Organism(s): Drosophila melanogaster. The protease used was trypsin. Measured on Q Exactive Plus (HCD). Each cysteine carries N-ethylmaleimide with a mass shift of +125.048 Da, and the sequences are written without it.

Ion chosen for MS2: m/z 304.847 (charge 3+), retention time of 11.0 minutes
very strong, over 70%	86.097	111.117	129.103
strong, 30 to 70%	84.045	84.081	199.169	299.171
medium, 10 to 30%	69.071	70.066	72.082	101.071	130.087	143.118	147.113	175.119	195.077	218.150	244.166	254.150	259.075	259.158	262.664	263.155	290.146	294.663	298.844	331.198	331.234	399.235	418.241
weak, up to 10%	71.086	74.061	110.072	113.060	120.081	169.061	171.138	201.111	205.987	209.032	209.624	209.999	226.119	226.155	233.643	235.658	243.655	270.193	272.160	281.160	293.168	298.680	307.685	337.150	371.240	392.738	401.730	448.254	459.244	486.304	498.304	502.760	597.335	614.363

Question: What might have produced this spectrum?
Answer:
- QGIQNKPK - 99%

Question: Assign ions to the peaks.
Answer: 147.113 = y1 | 74.061 = y1^2+ | 244.166 = y2 | 486.304 = y4 | 243.655 = y4^2+ | 614.363 = y5 | 307.685 = y5^2+ | 392.738 = y7^2+ | 299.171 = b3 | 129.103 = y1-H2O | 130.087 = y1-NH3 | 226.155 = y2-H2O | 597.335 = y5-NH3 | 169.061 = b2-NH3 | 281.160 = b3-H2O | 101.071 = a1 | 298.844 = p-H2O^3+ | 70.066 = P immonium | 84.045 = Q-NH3 immonium | 84.081 = K-NH3 immonium | 86.097 = L/I immonium

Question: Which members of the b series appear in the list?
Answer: b3.

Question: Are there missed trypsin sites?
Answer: No site was missed.

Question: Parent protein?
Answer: Intermembrane lipid transfer protein Vps13 (Vps13, A1Z713), residues 3078 to 3085.

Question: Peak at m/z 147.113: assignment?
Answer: The peak at m/z 147.113 is assigned to y1, which represents the last residue (K), charge 1+.